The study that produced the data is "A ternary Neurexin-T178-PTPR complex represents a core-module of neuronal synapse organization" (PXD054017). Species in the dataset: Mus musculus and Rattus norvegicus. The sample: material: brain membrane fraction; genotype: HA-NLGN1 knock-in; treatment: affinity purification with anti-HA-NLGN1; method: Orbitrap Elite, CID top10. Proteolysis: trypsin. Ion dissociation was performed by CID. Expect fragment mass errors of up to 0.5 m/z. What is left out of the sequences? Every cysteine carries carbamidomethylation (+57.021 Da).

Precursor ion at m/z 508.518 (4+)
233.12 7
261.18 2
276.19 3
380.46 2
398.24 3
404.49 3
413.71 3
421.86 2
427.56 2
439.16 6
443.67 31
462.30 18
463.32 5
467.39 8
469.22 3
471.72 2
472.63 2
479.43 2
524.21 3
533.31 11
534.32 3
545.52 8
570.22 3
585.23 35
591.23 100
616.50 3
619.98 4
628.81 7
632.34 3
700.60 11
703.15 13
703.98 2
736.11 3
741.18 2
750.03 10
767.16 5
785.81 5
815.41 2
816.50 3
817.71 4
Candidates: {"FIHTKPNRFEEVAWTR": 0.99}
Modifications: none | Formula: C94H139N27O24 | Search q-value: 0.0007 | Measured neutral mass: 2030.043 Da
Peaks accounted for:
- 233.12: a2
- 261.18: b2
- 276.19: y2
- 398.24: b3
- 462.30: y3
- 463.32: y3 13C
- 533.31: y4
- 534.32: y4 13C
- 585.23: y14-H2O+++
- 591.23: y14+++
- 632.34: y5
- 700.60: b11++
- 703.15: y11++
- 750.03: b12++
- 767.16: y12++